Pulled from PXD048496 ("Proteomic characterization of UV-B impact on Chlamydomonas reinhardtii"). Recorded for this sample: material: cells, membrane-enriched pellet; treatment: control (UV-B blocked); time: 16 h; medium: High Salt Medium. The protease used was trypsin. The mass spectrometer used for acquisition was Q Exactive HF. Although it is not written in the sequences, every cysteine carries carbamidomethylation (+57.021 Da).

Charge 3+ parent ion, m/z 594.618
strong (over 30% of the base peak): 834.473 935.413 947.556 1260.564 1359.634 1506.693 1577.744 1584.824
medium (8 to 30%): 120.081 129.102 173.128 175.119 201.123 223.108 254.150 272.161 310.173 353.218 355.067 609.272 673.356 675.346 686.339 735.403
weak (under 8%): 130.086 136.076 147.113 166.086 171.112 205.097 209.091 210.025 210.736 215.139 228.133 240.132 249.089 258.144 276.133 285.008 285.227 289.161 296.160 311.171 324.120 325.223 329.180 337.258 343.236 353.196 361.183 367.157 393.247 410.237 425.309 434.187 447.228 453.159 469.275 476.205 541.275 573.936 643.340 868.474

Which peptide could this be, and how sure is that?
  GFAFVNYVHRDDADR - 99%

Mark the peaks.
[(120.08, "immonium F"), (136.08, "immonium Y"), (175.12, "y1"), (205.10, "b2"), (276.13, "b3"), (361.18, "y3"), (434.19, "y7-17(2+)"), (476.21, "y4"), (1260.56, "y10"), (1359.63, "y11"), (1506.69, "y12"), (1577.74, "y13")]